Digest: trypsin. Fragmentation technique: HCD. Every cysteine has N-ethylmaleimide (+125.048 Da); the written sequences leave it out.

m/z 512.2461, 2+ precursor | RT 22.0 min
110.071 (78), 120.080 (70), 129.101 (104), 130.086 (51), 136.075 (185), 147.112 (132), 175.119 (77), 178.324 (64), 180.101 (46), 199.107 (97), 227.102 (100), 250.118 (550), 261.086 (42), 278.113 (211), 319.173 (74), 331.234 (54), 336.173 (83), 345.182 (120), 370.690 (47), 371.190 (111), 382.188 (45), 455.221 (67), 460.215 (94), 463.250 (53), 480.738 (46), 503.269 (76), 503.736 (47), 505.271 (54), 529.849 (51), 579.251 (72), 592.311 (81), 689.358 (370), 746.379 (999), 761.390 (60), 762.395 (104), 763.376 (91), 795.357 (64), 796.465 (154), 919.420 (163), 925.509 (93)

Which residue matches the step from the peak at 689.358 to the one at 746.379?
A gap of 57.021 fits glycine (G), residue mass 57.021.

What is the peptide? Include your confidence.
NYGPSSVGSR - almost certain

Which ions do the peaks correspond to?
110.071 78 unknown
120.080 70 unknown
129.101 104 unknown
130.086 51 unknown
136.075 185 Y immonium
147.112 132 unknown
175.119 77 y1
178.324 64 unknown
180.101 46 unknown
199.107 97 unknown
227.102 100 unknown
250.118 550 a2
261.086 42 b2-NH3
278.113 211 b2
319.173 74 y3
331.234 54 unknown
336.173 83 unknown
345.182 120 y7(2+)
370.690 47 unknown
371.190 111 PSSV internal
382.188 45 unknown
455.221 67 y9(2+)
460.215 94 unknown
463.250 53 unknown
480.738 46 unknown
503.269 76 unknown
503.736 47 prec-NH3(2+)
505.271 54 y5
529.849 51 unknown
579.251 72 unknown
592.311 81 unknown
689.358 370 y7
746.379 999 y8
761.390 60 unknown
762.395 104 unknown
763.376 91 unknown
795.357 64 unknown
796.465 154 unknown
919.420 163 unknown
925.509 93 unknown

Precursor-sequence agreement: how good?
The expected m/z is 512.2463, making the error -0.5 ppm.

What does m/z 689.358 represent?
m/z 689.358 = y7; the last 7 residues (PSSVGSR), charge 1+.

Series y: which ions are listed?
y1, y3, y5, y7, y8 and y9.